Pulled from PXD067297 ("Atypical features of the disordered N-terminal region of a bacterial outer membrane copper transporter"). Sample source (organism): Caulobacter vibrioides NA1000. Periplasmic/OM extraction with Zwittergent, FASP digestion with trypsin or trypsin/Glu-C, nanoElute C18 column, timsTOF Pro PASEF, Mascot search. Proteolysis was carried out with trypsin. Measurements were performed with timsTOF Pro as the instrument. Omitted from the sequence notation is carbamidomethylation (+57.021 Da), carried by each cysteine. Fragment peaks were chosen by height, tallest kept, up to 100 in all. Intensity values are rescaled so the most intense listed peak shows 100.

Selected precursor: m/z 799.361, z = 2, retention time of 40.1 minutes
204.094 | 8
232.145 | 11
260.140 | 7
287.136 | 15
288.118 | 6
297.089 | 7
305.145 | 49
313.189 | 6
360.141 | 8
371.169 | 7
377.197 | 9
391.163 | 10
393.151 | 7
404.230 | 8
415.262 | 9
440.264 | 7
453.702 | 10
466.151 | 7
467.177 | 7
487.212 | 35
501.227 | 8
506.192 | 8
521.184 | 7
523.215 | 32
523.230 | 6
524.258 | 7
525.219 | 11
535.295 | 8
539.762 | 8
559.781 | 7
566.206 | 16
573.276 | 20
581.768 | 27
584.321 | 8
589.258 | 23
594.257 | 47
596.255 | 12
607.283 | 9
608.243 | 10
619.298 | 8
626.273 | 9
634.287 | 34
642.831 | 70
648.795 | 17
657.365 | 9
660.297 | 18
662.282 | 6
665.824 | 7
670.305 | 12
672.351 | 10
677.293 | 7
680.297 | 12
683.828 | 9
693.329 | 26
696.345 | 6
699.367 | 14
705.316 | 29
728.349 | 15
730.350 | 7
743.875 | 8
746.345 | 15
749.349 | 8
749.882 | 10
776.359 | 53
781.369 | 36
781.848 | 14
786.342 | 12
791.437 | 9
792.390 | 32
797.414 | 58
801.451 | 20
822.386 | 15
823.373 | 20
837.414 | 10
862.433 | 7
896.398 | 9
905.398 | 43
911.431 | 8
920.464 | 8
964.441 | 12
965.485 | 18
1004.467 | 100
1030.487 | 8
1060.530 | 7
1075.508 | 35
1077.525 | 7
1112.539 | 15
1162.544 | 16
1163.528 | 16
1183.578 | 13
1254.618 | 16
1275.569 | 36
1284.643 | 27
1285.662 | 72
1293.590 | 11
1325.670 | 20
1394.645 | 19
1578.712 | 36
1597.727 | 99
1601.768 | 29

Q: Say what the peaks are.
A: 204.094 [y2 +GQ]; 305.145 [y3 +T]; 523.215 [y5 +SM]; 594.257 [y6 +A]; 693.329 [y7 +V]; 964.441 [y10 +AAE]; 487.212 [b4]; 634.287 [b5 +F]; 705.316 [b6 +A]; 776.359 [b7 +A]; 905.398 [b8 +E]; 1004.467 [b9 +V]; 1075.508 [b10 +A]; 1162.544 [b11 +S]; 581.768 [b11(2+)]; 1293.590 [b12 +M]; 1394.645 [b13 +T]; 287.136 [y3-H2O]; 288.118 [y3-NH3]; 506.192 [y5-NH3]; 1275.569 [b12-H2O]; 1597.727 [p]; 391.163 [internal ASMT]

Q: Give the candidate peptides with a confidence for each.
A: KQDDFAAEVASMTGQ
Confidence: firm, 99%

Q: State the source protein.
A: Elongation factor Ts (tsf, B8GWS2), residues 297 to 311.

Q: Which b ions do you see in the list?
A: b4, b5, b6, b7, b8, b9, b10, b11, b12 and b13.

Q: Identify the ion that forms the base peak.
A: The m/z 1004.467 peak is b9, meaning the first 9 residues (KQDDFAAEV), charge 1+.

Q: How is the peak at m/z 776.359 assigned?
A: Identity of m/z 776.359: b7 - the first 7 residues (KQDDFAA), charge 1+.